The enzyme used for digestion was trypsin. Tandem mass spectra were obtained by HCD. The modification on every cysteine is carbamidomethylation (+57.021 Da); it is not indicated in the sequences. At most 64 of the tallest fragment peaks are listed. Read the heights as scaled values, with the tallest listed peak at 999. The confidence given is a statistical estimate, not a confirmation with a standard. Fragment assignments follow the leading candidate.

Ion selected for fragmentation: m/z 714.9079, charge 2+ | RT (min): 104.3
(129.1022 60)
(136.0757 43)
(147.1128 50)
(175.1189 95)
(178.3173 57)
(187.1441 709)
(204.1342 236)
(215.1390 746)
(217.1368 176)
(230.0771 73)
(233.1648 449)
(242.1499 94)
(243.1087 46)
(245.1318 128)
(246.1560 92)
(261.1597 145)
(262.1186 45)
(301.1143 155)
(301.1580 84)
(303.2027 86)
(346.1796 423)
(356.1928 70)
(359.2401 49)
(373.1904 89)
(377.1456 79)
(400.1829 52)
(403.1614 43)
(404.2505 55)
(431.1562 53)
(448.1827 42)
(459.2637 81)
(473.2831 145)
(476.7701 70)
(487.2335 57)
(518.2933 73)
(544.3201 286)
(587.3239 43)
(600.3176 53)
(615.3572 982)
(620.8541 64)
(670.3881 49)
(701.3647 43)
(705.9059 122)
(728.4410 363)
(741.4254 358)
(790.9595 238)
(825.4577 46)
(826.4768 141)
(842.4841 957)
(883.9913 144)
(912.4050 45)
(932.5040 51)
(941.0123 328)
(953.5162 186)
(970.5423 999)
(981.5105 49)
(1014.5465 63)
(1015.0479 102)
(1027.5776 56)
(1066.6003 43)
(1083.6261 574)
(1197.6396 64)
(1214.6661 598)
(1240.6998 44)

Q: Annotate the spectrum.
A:
970.54	y9
615.36	y6
842.48	y8
215.14	b2
187.14	a2
1214.67	y11
1083.63	y10
346.18	b3
728.44	y7
544.32	y5
953.52	y9-NH3
217.14	internal IM-CO
473.28	y4
245.13	internal IM
175.12	y1
242.15	internal LQ
246.16	y2
373.19	internal MLQ
459.26	b4
356.19	internal LQN
1197.64	y11-NH3
487.23	internal MLQN
359.24	y3
825.46	y8-NH3
243.11	internal QN
701.36	b6
587.32	b5
1066.60	y10-NH3

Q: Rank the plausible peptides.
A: TIMLQNIAANIAR (0.90)

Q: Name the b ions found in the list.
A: b2, b3, b4, b5 and b6.